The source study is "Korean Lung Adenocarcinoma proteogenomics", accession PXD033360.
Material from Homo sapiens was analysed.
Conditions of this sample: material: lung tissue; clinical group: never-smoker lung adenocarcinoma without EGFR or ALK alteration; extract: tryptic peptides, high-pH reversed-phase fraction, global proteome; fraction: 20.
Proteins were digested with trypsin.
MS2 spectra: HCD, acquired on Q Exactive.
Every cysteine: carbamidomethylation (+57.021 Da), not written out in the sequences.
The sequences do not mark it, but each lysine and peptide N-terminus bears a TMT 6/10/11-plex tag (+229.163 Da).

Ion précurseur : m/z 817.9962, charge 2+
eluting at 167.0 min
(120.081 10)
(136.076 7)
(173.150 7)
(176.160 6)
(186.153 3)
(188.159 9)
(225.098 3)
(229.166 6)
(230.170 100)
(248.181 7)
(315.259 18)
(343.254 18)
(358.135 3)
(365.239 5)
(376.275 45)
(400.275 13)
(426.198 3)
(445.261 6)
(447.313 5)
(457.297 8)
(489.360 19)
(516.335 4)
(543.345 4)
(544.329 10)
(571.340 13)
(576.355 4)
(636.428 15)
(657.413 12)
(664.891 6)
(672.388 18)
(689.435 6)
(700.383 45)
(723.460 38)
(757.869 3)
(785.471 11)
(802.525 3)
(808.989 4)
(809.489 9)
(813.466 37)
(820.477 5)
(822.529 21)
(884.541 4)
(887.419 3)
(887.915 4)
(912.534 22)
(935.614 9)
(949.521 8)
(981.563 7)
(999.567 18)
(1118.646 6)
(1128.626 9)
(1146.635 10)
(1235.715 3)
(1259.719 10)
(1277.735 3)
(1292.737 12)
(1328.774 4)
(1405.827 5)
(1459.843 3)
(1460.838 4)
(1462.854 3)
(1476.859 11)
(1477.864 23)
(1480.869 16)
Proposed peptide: LGGNEIVSFLK
Chance of being right: 0.99
Next best: none found
Formula: C70[13C]8H129N15[15N]2O20; Error: -1.9 ppm; Share of listed intensity explained: 73%; Backbone bonds with an ion: 10 of 10; Order taken from the database: none
Fragment matches: 120.081 = imm F; 230.170 = intact tag; 315.259 = a1; 343.254 = b1; 358.135 = int(GGNE); 376.275 = y1; 400.275 = b2; 457.297 = b3; 489.360 = y2; 543.345 = a4; 571.340 = b4; 636.428 = y3; 672.388 = a5; 700.383 = b5; 723.460 = y4; 785.471 = a6; 808.989 = p-H2O++; 809.489 = p-NH3++; 813.466 = b6; 822.529 = y5; 884.541 = a7; 912.534 = b7; 935.614 = y6; 981.563 = b8-H2O; 999.567 = b8; 1118.646 = a9; 1128.626 = b9-H2O; 1146.635 = b9; 1235.715 = y9; 1259.719 = b10; 1292.737 = y10